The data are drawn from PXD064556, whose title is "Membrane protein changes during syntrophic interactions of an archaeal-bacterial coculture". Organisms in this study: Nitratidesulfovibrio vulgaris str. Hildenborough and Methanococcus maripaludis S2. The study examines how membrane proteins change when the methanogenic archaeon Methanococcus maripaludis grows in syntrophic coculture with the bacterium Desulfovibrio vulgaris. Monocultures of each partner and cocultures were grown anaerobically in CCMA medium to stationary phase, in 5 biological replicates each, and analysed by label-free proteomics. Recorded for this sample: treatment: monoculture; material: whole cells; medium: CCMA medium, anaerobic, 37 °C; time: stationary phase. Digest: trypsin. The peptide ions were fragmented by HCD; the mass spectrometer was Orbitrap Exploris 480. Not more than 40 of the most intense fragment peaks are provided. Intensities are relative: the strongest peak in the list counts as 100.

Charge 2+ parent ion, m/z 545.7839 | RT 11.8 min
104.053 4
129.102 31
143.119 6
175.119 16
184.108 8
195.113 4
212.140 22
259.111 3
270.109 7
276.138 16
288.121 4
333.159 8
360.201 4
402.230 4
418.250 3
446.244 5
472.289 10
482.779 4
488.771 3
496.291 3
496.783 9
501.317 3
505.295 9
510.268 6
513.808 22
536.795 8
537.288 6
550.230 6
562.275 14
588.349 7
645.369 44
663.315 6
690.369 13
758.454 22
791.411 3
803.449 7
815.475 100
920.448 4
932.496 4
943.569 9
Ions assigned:
104.053  imm M
143.119  a2
175.119  y1
510.268  y8^2+
550.230  y4
663.315  y5
791.411  y6
920.448  y7
Potential peptides:
* AVEKIMEDR - good
PTMs: none | Chemical formula: C45H79N13O16S | Precursor mass error: +4.0 ppm | Cleavages seen: 6 of 8 | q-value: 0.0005 | From protein: Thioredoxin reductase (trxB, Q6LYN1) | Protein positions: 177-185 | Taxon: Methanococcus maripaludis
Probably mixed in: M[Oxidation]KGLGSNIVR, 2+, precursor 545.81. Ions: b2 276.138, b3 333.159, b4 446.244, y4 501.317, y5 588.349, y6 645.369, y7 758.454, y8 815.475, y9 943.569